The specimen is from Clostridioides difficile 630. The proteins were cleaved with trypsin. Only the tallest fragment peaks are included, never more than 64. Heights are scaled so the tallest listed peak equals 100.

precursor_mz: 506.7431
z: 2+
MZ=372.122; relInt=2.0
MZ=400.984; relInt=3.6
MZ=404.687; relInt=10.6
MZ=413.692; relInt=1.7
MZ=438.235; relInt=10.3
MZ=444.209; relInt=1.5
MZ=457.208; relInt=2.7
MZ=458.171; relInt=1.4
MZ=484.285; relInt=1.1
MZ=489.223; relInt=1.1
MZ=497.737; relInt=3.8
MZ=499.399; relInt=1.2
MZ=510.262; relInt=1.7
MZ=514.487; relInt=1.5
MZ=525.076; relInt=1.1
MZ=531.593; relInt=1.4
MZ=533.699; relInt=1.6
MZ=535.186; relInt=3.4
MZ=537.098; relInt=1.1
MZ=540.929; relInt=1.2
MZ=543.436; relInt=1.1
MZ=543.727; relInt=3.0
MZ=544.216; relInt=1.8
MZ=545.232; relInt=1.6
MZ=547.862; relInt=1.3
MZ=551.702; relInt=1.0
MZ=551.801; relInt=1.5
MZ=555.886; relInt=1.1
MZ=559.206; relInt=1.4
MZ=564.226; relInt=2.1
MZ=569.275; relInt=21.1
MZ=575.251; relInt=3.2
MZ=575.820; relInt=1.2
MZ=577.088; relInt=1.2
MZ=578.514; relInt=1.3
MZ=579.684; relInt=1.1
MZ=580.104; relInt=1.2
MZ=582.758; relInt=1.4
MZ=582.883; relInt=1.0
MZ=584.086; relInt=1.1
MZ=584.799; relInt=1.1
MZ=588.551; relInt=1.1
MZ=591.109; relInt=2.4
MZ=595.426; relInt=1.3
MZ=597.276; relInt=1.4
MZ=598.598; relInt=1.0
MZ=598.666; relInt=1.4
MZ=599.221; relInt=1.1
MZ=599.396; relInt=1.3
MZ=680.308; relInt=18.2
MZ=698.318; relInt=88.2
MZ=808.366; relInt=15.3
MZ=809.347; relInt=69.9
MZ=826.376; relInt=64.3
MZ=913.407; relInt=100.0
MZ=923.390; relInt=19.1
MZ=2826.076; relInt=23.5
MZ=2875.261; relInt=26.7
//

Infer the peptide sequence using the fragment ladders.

Taking the precursor at m/z 506.7431 with its charge of 2+, we get a neutral mass of 1011.472 Da.

y ions, from the C-terminus, starting at water plus a proton (19.018):
y(n) 438.235: +419.217 = unidentified residues
y(n) 569.275: +131.040 = M
y(n) 698.318: +129.043 = E
y(n) 826.376: +128.058 = Q
y(n) 913.407: +87.031 = S
Taking the last y ion from MH+ leaves 99.07 = V

From the N-terminus, the b series, with one proton (1.007) as its origin:
b(n) 444.209: +443.202 = unidentified residues
b(n) 575.251: +131.042 = M
Interval from the last b ion to the full peptide (MH+ less H2O): 419.22 = unidentified residues

The steps fix VSQEM<gap 419.217>, where a mass stands for residues that they leave open.

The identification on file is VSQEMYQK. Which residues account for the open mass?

YQK weighs 419.217, for the gap of 419.217.
Peptide mass: 1011.470 Da (calculated).

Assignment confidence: 99%
Assigned peaks: 404.687: y6-H2O++ | 413.692: y6++ | 438.235: y3 | 444.209: b4 | 457.208: y7++ | 497.737: prec-H2O++ | 569.275: y4 | 575.251: b5 | 680.308: y5-H2O | 698.318: y5 | 808.366: y6-H2O | 809.347: y6-NH3 | 826.376: y6 | 913.407: y7